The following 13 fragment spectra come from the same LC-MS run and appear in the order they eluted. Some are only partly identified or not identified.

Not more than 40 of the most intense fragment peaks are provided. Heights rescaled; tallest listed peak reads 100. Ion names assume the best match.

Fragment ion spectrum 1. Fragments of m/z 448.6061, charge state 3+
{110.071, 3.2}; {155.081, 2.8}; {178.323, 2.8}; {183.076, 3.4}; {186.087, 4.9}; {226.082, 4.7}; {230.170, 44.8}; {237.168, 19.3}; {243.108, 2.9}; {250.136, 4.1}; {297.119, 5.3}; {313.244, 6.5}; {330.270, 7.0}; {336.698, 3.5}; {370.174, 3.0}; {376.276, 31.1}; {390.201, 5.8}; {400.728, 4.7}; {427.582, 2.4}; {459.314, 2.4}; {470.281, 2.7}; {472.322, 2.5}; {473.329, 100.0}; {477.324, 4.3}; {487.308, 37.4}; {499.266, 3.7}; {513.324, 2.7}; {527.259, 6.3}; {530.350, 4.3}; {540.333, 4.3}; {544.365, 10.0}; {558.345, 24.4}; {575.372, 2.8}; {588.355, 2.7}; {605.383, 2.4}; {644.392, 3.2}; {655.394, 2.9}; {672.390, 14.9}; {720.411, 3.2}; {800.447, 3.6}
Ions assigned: 473.329 -> y2 | 230.170 -> whole tag | 487.308 -> b2 | 376.276 -> y1 | 558.345 -> b3 | 237.168 -> y2²⁺ | 672.390 -> b4 | 544.365 -> y3 | 330.270 -> a1 | 186.087 -> int AN | 400.728 -> b5²⁺ | 540.333 -> b3-H2O | 530.350 -> a3 | 800.447 -> b5 | 336.698 -> b4²⁺ | 644.392 -> a4 | 243.108 -> int NQ | 655.394 -> y4-NH3 | 470.281 -> b2-NH3 | 459.314 -> a2
Putative peptide: K[TMT6plex]EANQAPK[TMT6plex] [90%]
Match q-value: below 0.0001
Taxon: Homo sapiens
Stretches of unproven order: K1-E2

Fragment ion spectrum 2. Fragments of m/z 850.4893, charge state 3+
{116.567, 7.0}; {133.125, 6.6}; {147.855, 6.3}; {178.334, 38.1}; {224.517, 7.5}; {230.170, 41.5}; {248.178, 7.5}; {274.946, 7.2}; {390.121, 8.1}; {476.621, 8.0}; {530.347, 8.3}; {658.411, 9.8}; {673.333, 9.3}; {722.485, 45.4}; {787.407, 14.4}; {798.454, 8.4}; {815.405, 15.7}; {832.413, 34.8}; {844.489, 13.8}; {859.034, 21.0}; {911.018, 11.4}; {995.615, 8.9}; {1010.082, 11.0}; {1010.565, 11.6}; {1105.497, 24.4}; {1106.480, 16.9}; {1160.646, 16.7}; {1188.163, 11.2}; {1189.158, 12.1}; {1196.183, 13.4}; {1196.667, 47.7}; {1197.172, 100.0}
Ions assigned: 722.485 -> y7²⁺ | 230.170 -> whole tag | 1105.497 -> b11 | 859.034 -> y10²⁺ | 844.489 -> parent-NH3³⁺ | 658.411 -> y4 | 530.347 -> y3
Putative peptide: [TMT6plex]-GGAASGSDSADK[TMT6plex]K[TMT6plex]AQGPK[TMT6plex] via the M+1 peak [60%]

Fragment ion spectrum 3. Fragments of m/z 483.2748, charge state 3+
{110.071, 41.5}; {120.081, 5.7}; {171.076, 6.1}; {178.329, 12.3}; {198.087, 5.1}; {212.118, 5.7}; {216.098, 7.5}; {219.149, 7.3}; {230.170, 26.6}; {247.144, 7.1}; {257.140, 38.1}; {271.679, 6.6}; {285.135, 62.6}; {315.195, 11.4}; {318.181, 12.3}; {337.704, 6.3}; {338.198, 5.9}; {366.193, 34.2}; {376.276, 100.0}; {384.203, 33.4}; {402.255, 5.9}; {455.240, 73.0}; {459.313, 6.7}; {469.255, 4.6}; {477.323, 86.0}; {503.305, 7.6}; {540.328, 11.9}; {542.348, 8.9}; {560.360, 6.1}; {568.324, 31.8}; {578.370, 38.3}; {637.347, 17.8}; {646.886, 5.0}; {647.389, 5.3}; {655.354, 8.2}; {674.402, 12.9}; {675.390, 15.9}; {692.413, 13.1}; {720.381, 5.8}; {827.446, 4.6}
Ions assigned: 376.276 -> y1 | 477.323 -> y2 | 455.240 -> b4 | 285.135 -> b2 | 110.071 -> immonium H | 578.370 -> y3 | 257.140 -> a2 | 366.193 -> b3-H2O | 384.203 -> b3 | 568.324 -> b5 | 230.170 -> whole tag | 637.347 -> b6-H2O | 675.390 -> y4-NH3 | 692.413 -> y4 | 674.402 -> y4-H2O | 318.181 -> int FVA | 540.328 -> a5 | 655.354 -> b6 | 216.098 -> int TN | 219.149 -> int FV-CO | 247.144 -> int FV | 459.313 -> y2-H2O | 337.704 -> y4-H2O²⁺ | 560.360 -> y3-H2O | 338.198 -> y4-NH3²⁺ | 120.081 -> immonium F | 198.087 -> int TN-H2O
Putative peptide: HFVALSTNTTK[TMT6plex] [99%]
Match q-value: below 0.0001
Taxon: Homo sapiens
Stretches of unproven order: H1-F2

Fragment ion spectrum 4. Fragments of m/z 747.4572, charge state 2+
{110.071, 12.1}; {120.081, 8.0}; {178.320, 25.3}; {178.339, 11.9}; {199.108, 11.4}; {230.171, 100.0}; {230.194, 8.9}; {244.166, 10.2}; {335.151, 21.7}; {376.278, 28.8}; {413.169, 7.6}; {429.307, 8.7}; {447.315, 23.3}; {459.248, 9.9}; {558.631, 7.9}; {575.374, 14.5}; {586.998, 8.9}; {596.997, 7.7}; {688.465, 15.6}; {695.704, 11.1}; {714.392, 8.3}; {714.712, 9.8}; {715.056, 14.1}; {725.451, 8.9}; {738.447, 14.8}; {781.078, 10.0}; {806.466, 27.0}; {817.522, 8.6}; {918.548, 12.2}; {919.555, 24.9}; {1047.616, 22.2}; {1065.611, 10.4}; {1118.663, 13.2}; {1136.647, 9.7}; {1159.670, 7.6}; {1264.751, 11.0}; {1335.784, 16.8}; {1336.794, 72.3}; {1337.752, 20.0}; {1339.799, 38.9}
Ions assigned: 230.171 -> whole tag | 376.278 -> y1 | 806.466 -> b5 | 919.555 -> b6 | 447.315 -> y2 | 1047.616 -> b7 | 688.465 -> y4 | 738.447 -> parent-H2O²⁺ | 575.374 -> y3 | 1118.663 -> b8 | 918.548 -> y6 | 1065.611 -> y7 | 1136.647 -> y8 | 429.307 -> b2 | 120.081 -> immonium F
Putative peptide: K[TMT6plex]AFTELQAK[TMT6plex] [70%]; alternatively [TMT6plex]-KAFTELQAK[TMT6plex] [25%]
Taxon: Homo sapiens

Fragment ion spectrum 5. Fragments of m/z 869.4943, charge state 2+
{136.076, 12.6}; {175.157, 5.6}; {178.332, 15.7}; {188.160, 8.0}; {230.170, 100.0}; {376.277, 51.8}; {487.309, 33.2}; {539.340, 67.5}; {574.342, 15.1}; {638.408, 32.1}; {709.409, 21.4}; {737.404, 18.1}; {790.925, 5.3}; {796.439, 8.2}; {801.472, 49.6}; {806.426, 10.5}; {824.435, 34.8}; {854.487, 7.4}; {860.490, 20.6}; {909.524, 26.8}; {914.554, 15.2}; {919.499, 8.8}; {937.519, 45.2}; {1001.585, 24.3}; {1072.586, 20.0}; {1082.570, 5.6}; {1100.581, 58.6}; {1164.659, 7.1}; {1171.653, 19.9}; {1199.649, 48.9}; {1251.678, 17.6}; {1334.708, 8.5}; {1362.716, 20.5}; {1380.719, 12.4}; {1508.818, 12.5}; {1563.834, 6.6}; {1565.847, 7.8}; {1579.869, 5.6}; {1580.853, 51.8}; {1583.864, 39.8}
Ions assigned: 230.170 -> whole tag | 539.340 -> y2 | 1100.581 -> b7 | 376.277 -> y1 | 801.472 -> y4 | 1199.649 -> b8 | 937.519 -> b6 | 824.435 -> b5 | 487.309 -> b2 | 638.408 -> y3 | 909.524 -> a6 | 1001.585 -> y6 | 709.409 -> a4 | 860.490 -> parent-H2O²⁺ | 1362.716 -> b9 | 1072.586 -> a7 | 1171.653 -> a8 | 737.404 -> b4 | 1251.678 -> y8 | 914.554 -> y5 | 574.342 -> b3 | 136.076 -> immonium Y | 1380.719 -> y9 | 806.426 -> b5-H2O | 919.499 -> b6-H2O | 796.439 -> a5 | 1164.659 -> y7 | 1082.570 -> b7-H2O
Putative peptide: K[TMT6plex]ESYSIYVYK[TMT6plex] [70%]; alternatively [TMT6plex]-KESYSIYVYK[TMT6plex] [30%]

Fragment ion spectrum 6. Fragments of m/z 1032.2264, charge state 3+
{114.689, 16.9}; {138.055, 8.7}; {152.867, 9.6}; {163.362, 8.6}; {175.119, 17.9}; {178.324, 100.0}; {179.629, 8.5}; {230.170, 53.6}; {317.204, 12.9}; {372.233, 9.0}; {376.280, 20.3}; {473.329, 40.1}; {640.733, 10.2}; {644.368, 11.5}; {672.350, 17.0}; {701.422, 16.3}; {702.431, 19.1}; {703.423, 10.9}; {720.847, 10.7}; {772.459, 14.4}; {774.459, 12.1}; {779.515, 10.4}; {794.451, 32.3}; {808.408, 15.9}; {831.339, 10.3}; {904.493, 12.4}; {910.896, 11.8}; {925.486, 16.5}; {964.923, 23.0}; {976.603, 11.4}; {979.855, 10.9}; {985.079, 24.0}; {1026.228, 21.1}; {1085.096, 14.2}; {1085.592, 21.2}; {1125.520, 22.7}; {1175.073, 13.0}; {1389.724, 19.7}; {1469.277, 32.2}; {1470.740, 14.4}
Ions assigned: 230.170 -> whole tag | 794.451 -> y7 | 985.079 -> y13²⁺ | 1125.520 -> b8 | 1085.592 -> b13²⁺+i | 1026.228 -> parent-NH3³⁺ | 175.119 -> y1 | 925.486 -> y8 | 808.408 -> b5 | 1085.096 -> b13²⁺ | 317.204 -> b1
Putative peptide: [TMT6plex]-SAYQEAMDISK[TMT6plex]K[TMT6plex]EMPPTNPIR via the M+1 peak [85%]
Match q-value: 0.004
Taxon: Homo sapiens
Stretches of unproven order: A2-E5, A6-D8, I9-E13, P15-I20

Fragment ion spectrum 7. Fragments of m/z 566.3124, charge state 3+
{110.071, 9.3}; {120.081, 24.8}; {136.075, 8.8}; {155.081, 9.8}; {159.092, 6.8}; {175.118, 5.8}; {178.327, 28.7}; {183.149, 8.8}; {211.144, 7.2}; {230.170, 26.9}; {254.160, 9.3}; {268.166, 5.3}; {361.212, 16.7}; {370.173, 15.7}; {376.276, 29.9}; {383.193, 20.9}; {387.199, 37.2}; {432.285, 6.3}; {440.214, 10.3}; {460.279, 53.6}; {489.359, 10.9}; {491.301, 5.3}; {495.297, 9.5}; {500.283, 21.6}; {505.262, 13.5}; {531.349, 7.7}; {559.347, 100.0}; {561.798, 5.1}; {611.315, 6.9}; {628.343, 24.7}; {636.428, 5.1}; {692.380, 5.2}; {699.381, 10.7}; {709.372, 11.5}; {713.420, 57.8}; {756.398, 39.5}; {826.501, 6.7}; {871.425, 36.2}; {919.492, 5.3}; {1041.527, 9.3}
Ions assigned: 559.347 -> b3 | 713.420 -> b5 | 460.279 -> b2 | 756.398 -> y7 | 387.199 -> y3 | 871.425 -> y8 | 230.170 -> whole tag | 628.343 -> y5 | 500.283 -> y4 | 383.193 -> int PGLD | 361.212 -> b1 | 370.173 -> y3-NH3 | 699.381 -> y6 | 440.214 -> int PGLDG | 155.081 -> int PG | 254.160 -> int PR | 1041.527 -> y10 | 183.149 -> int IP-CO | 531.349 -> a3 | 211.144 -> int IP | 611.315 -> y5-NH3 | 826.501 -> b6 | 432.285 -> a2 | 268.166 -> int PGL
Putative peptide: [TMT6plex]-MVVPGLDGAQIPRD [99%]
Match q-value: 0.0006
Taxon: Homo sapiens
Stretches of unproven order: P12-D14

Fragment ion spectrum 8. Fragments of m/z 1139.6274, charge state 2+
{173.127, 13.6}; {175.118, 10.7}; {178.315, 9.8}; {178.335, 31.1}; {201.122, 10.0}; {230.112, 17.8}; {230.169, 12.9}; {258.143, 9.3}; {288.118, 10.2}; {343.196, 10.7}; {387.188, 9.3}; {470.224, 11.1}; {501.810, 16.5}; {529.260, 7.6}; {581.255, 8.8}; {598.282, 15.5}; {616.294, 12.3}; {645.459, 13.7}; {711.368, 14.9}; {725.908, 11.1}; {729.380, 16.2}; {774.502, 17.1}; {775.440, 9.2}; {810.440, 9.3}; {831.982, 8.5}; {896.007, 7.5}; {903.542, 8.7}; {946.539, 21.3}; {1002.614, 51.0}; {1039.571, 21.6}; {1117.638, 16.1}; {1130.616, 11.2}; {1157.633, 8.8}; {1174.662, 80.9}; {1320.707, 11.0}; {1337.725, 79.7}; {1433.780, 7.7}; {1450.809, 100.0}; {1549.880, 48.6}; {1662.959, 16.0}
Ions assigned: 1450.809 -> y10 | 1174.662 -> y8 | 1337.725 -> y9 | 1002.614 -> y6 | 1549.880 -> y11 | 1039.571 -> y16²⁺ | 946.539 -> y14²⁺ | 230.112 -> int TQ | 774.502 -> y4 | 729.380 -> b7 | 1117.638 -> y7 | 1662.959 -> y12 | 598.282 -> b6-H2O | 711.368 -> b7-H2O | 645.459 -> y3 | 173.127 -> a2 | 230.169 -> whole tag | 616.294 -> b6 | 1130.616 -> parent-H2O²⁺ | 470.224 -> b5-H2O | 725.908 -> y10²⁺ | 1320.707 -> y9-NH3 | 175.118 -> y1 | 343.196 -> int TQL | 288.118 -> int GET | 201.122 -> b2 | 810.440 -> b8-H2O | 258.143 -> b3 | 387.188 -> b4 | 775.440 -> y11²⁺ | 1157.633 -> y8-NH3 | 903.542 -> y5 | 831.982 -> y12²⁺ | 1433.780 -> y10-NH3 | 896.007 -> y13²⁺
Putative peptide: SLGETQLVLYGDVEELK[TMT6plex]R [99%]
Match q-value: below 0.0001
Taxon: Homo sapiens
Stretches of unproven order: S1-L2, L16-K17

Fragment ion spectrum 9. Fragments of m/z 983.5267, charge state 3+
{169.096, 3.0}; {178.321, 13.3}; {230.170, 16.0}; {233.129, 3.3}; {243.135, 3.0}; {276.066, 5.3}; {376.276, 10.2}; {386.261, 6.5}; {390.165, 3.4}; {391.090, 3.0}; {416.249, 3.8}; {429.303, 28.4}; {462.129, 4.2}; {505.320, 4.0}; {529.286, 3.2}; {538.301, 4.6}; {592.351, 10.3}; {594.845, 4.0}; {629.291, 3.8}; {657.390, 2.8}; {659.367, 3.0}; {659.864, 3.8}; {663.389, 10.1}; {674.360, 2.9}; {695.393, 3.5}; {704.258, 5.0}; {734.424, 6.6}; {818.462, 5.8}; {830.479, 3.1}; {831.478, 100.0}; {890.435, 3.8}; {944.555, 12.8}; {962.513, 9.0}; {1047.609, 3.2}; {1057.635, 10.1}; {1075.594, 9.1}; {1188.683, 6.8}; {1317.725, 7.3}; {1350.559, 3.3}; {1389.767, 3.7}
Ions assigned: 831.478 -> y6 | 429.303 -> b2 | 230.170 -> whole tag | 944.555 -> y7 | 592.351 -> y3 | 376.276 -> y1 | 663.389 -> y4 | 1075.594 -> b8 | 962.513 -> b7 | 1317.725 -> b10 | 1188.683 -> b9 | 734.424 -> y5 | 818.462 -> b5 | 276.066 -> int DC[Carbamidomethyl] | 538.301 -> b8²⁺ | 462.129 -> int ADC[Carbamidomethyl]D | 505.320 -> y2 | 594.845 -> b9²⁺ | 659.864 -> b10²⁺+i | 390.165 -> int PYE | 1047.609 -> a8 | 659.367 -> b10²⁺ | 243.135 -> int LE | 169.096 -> int PA | 391.090 -> int DC[Carbamidomethyl]D
Putative peptide: AK[TMT6plex]PYEGSILEADC[Carbamidomethyl]DILIPAASEK[TMT6plex] [99%]
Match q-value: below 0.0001
Taxon: Homo sapiens
Stretches of unproven order: A1-K2, P3-E5, G6-S7, A11-L16

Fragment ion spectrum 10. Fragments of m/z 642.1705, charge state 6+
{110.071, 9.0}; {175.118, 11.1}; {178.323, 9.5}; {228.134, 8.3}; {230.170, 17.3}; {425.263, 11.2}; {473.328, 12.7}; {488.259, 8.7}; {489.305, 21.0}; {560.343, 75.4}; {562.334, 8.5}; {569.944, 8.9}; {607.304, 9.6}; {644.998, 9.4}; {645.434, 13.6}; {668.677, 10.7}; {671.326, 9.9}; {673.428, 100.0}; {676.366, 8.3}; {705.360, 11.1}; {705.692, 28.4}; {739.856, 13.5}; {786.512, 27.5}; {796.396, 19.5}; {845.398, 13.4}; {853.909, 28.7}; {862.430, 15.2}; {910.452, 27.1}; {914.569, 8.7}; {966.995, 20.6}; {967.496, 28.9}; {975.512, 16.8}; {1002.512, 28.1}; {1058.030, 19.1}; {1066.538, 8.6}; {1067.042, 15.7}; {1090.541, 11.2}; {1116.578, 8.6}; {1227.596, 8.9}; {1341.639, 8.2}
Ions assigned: 673.428 -> b4 | 560.343 -> b3 | 967.496 -> y16²⁺+i | 853.909 -> y14²⁺ | 1002.512 -> y17²⁺ | 786.512 -> b5 | 910.452 -> y15²⁺ | 489.305 -> b2 | 966.995 -> y16²⁺ | 796.396 -> y13²⁺ | 1058.030 -> y18-NH3²⁺ | 230.170 -> whole tag | 975.512 -> y8 | 1067.042 -> y18²⁺+i | 862.430 -> y7 | 645.434 -> a4 | 739.856 -> y12²⁺ | 845.398 -> y7-NH3 | 1090.541 -> y9 | 425.263 -> y3 | 175.118 -> y1 | 668.677 -> y17³⁺ | 671.326 -> y11²⁺ | 607.304 -> y15³⁺ | 644.998 -> y16³⁺ | 110.071 -> immonium H | 1227.596 -> y10 | 488.259 -> y8²⁺ | 914.569 -> b6 | 1066.538 -> y18²⁺ | 228.134 -> int VQ | 676.366 -> y5 | 1341.639 -> y11
Putative peptide: K[TMT6plex]MALIQMGSVEEAVQALIDLHNHDLGENHHLR [99%]
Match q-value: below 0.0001
Taxon: Homo sapiens
Stretches of unproven order: K1-M2, M7-V14, G26-E27, N28-H29, H30-L31

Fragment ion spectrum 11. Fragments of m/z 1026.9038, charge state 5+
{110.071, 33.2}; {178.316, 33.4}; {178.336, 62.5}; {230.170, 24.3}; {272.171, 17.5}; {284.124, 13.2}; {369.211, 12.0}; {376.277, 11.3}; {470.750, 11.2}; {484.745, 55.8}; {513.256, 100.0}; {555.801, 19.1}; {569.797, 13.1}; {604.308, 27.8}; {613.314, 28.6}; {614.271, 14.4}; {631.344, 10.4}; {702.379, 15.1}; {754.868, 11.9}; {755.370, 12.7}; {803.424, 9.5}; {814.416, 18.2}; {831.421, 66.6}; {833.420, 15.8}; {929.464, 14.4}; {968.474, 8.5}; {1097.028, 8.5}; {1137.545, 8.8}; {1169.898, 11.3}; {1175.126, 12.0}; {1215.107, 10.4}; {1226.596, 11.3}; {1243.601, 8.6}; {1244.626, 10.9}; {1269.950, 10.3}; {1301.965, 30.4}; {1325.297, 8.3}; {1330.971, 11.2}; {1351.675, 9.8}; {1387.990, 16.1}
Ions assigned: 513.256 -> b7²⁺ | 831.421 -> b5 | 484.745 -> b6²⁺ | 110.071 -> immonium H | 613.314 -> b9²⁺ | 604.308 -> b9-H2O²⁺ | 230.170 -> whole tag | 814.416 -> y6 | 272.171 -> y2 | 702.379 -> b4 | 284.124 -> int PEG | 569.797 -> b8²⁺ | 755.370 -> b12²⁺+i | 754.868 -> b12²⁺ | 631.344 -> b3 | 803.424 -> a5 | 968.474 -> b6
Putative peptide: [TMT6plex]-QLC[Carbamidomethyl]AEHGISPEGIVEEFATEGTDRK[TMT6plex]DVFFYQADDEHYIPR via the M+3 peak [90%]
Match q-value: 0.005
Stretches of unproven order: Q1-C3, P10-G12, I13-D34, E35-I38, P39-R40

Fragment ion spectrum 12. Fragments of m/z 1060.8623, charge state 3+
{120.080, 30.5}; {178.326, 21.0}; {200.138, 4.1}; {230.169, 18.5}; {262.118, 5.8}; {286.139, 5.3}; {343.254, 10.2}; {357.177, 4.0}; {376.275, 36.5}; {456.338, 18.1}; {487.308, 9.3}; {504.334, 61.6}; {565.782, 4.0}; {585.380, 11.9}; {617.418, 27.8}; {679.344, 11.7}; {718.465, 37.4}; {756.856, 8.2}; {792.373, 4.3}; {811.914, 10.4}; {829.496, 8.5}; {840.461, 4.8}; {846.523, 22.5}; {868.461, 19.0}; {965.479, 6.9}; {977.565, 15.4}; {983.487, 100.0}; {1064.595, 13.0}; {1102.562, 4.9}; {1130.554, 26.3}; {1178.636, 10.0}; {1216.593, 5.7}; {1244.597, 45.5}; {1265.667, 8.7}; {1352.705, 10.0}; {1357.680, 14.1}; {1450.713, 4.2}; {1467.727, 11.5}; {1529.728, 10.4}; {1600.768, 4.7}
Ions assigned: 983.487 -> b7 | 504.334 -> y2 | 1244.597 -> b9 | 718.465 -> y4 | 376.275 -> y1 | 120.080 -> immonium F | 617.418 -> y3 | 1130.554 -> b8 | 846.523 -> y5 | 868.461 -> b6 | 230.169 -> whole tag | 456.338 -> b2 | 977.565 -> y6 | 1357.680 -> b10 | 1064.595 -> y7 | 585.380 -> b3 | 1467.727 -> y11 | 1529.728 -> b12 | 343.254 -> b1 | 1178.636 -> y8 | 1352.705 -> y10 | 487.308 -> y2-NH3 | 1265.667 -> y9 | 829.496 -> y5-NH3 | 965.479 -> b7-H2O | 262.118 -> int FN | 286.139 -> int LGD | 1102.562 -> a8 | 840.461 -> a6 | 1600.768 -> b13 | 1450.713 -> y11-NH3 | 357.177 -> int LGDA
Putative peptide: [TMT6plex]-LLED[Dehydrated]GEDFNLGDALDSSNSMQTIQK[TMT6plex] [70%]; alternatively [TMT6plex]-LLEDGE[Dehydrated]DFNLGDALDSSNSMQTIQK[TMT6plex] [15%]
Taxon: Homo sapiens

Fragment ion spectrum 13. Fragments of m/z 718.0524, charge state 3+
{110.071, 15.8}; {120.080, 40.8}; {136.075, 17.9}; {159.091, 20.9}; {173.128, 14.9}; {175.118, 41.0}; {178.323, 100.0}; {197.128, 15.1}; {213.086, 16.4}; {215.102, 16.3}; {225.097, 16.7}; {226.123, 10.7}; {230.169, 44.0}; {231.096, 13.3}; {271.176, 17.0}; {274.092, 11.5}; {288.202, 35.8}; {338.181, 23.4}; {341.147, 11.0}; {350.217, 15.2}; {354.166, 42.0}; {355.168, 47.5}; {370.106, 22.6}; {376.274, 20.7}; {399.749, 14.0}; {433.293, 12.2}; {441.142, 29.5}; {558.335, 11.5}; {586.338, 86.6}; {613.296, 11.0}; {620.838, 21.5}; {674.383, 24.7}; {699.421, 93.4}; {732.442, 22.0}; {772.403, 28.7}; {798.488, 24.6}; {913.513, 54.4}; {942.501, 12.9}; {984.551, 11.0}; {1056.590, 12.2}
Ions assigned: 699.421 -> b4 | 586.338 -> b3 | 913.513 -> b6 | 230.169 -> whole tag | 798.488 -> b5 | 338.181 -> int ISH | 110.071 -> immonium H | 231.096 -> y2-NH3 | 984.551 -> b7 | 613.296 -> y5
Putative peptide: [TMT6plex]-LNEIVDAANAVISHIDQT [90%]
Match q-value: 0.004
Taxon: Homo sapiens
Stretches of unproven order: L1-E3, A8-S13, H14-T18

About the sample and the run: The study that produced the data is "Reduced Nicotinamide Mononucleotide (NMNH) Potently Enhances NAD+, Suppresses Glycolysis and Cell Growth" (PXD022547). Species sampled: Homo sapiens. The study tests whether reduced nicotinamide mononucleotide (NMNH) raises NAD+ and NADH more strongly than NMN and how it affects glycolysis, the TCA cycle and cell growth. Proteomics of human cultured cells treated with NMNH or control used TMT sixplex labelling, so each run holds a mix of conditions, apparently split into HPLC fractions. Experimental condition: material: cultured cells. The digesting enzyme was trypsin. Data were collected with HCD fragmentation on Orbitrap Fusion Lumos.